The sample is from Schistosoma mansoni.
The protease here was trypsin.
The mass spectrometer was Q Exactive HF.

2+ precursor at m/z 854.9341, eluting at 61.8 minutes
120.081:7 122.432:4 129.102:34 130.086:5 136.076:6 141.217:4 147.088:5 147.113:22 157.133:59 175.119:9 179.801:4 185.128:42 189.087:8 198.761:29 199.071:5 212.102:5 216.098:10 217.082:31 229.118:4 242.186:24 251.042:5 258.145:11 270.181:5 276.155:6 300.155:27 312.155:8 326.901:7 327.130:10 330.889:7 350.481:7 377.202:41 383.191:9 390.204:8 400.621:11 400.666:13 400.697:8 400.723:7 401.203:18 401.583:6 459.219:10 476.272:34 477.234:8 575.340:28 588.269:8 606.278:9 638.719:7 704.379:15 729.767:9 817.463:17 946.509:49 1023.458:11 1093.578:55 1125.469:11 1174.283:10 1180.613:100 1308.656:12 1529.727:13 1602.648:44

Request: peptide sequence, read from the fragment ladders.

The uncharged mass of the precursor at m/z 854.9341 (2+) is 1707.854 Da.

The y ions, taken from the C-terminus, build up from water plus a proton (19.018):
y1 147.113: +128.095 = K
y2 276.155: +129.042 = E
y3 377.202: +101.047 = T
y4 476.272: +99.070 = V
y5 575.340: +99.068 = V
y6 704.379: +129.039 = E
y7 817.463: +113.084 = L/I
y8 946.509: +129.046 = E
y9 1093.578: +147.069 = F
y10 1180.613: +87.035 = S
y11 1308.656: +128.043 = Q
Delta mass, final y ion to intact peptide (MH+): 400.20 = a gap, left open

b-ion ladder, read starting at the N-terminus, from a single proton (1.007):
b2 185.128: +184.121 = a gap (could be A + L/I, in either order)
b3 300.155: +115.027 = D
b4 401.203: +101.048 = T

Sequence with mass gaps: <184.121>DTQSFELEVVTEK. Each L may be isoleucine.

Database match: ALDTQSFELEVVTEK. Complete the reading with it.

184.121: AL, 184.121 by calculation
The peptide's calculated mass is 1707.857 Da.

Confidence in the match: secure, 99%
Peak assignments:
F immonium 120.081
y1-H2O 129.102
y1-NH3 130.086
y1 147.113
a2 157.133
b2 185.128
int(DT-CO) 189.087
int(DT-H2O) 199.071
int(QS) 216.098
int(DT) 217.082
int(LD) 229.118
y2-H2O 258.145
y2 276.155
b3 300.155
y3 377.202
b4-H2O 383.191
int(FEL) 390.204
y7-NH3++ 400.723
b4 401.203
y4 476.272
int(SFEL) 477.234
y5 575.340
y6 704.379
y7 817.463
y8 946.509
y9 1093.578
y10 1180.613
y11 1308.656